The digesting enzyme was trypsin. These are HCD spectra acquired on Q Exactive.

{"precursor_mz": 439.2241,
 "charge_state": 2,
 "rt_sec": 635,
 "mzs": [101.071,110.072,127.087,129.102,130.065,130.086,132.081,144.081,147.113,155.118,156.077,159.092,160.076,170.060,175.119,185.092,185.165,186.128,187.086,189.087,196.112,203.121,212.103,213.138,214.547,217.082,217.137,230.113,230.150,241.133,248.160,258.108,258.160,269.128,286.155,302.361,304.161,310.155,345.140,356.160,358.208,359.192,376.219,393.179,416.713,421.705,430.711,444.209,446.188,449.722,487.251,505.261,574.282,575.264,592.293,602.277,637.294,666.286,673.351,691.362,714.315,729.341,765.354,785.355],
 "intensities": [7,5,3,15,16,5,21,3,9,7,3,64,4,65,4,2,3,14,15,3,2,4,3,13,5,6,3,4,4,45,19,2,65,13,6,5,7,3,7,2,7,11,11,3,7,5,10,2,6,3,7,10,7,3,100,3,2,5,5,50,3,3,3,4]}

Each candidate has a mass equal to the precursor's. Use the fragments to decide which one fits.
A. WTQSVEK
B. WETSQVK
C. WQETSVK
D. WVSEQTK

Pick D, WVSEQTK.

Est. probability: 99%
Explained peaks: 101.071 (immonium Q), 129.102 (y1-H2O), 130.086 (y1-NH3), 147.113 (y1), 159.092 (immonium W), 189.087 (internal SE-CO), 212.103 (internal QT-H2O), 217.082 (internal SE), 230.113 (internal QT), 230.150 (y2-H2O), 248.160 (y2), 258.108 (internal EQ), 258.160 (a2), 286.155 (b2), 345.140 (internal SEQ), 358.208 (y3-H2O), 359.192 (y3-NH3), 376.219 (y3), 430.711 (prec-NH3++), 444.209 (internal VSEQ), 446.188 (internal SEQT), 487.251 (y4-H2O), 505.261 (y4), 574.282 (y5-H2O), 575.264 (y5-NH3), 592.293 (y5), 673.351 (y6-H2O), 691.362 (y6), 714.315 (b6-NH3)